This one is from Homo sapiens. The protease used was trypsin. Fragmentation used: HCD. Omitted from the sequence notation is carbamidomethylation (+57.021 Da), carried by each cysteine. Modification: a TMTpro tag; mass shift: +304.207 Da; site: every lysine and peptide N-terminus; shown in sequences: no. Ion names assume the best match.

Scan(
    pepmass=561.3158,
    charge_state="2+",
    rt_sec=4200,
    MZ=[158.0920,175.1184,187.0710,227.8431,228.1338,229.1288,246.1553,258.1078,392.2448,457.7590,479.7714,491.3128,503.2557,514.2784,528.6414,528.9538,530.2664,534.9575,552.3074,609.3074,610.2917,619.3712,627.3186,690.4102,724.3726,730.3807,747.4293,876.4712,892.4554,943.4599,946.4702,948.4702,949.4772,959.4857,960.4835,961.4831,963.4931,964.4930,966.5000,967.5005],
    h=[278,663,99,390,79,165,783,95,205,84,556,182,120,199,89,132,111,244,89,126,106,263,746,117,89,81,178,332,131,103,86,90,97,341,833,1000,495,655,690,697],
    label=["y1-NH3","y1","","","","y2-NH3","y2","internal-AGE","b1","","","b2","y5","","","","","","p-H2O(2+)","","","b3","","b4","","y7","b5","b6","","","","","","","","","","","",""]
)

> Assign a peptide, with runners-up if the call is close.
SVQAGEAR
Confidence: 0.99

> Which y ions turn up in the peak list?
y1, y2, y5 and y7.

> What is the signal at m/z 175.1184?
The ion y1 accounts for m/z 175.1184: the last residue (R), charge 1+.

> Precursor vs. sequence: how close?
Referenced to the computed m/z of 561.3153, the error is +0.8 ppm.

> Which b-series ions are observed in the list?
b1, b2, b3, b4, b5 and b6.